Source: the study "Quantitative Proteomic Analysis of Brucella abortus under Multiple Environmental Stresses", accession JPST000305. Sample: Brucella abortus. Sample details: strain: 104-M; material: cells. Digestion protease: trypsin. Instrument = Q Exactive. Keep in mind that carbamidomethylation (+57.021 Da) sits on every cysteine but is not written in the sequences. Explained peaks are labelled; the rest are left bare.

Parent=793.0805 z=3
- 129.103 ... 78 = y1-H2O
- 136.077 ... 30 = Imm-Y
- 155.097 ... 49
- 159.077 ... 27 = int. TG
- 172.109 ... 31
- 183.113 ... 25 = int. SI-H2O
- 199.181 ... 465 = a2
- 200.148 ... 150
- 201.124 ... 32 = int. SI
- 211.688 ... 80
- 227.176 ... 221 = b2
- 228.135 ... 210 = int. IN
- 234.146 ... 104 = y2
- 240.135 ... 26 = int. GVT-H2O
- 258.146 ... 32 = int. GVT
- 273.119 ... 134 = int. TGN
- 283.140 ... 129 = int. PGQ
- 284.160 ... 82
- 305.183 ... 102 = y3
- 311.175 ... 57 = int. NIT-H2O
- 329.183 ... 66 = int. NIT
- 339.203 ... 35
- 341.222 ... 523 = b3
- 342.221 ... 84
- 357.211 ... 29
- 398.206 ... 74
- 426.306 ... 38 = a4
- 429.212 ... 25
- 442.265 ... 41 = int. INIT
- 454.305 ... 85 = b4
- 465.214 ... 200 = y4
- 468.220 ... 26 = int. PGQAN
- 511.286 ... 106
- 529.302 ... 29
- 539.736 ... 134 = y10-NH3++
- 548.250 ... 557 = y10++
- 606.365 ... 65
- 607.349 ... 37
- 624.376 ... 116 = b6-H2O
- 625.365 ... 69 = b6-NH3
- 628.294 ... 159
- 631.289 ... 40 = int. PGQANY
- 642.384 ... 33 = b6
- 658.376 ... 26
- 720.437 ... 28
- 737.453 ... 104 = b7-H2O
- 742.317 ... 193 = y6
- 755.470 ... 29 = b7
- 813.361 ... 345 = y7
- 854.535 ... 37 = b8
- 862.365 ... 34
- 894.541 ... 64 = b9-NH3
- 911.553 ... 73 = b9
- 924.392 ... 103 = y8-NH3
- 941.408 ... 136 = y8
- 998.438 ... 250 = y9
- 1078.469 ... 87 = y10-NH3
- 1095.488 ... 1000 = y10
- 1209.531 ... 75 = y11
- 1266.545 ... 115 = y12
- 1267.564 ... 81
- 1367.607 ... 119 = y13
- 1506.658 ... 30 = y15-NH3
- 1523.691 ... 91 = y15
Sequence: IINITSIVGVTGNPGQANYCASK
Probability correct: 99%
Close rivals: none found
Modifications: only the fixed ones
Chemical formula: C102H169N29O34S
Precursor error: +3.8 ppm
Intensity explained: 84%
Source protein: 3-oxoacyl-[acyl-carrier-protein] reductase (fabG, Q57EQ9)
Residues: 134-156
Protein's organism: Brucella abortus
Stretches of unproven order: T5-S6, N18-Y19, S22-K23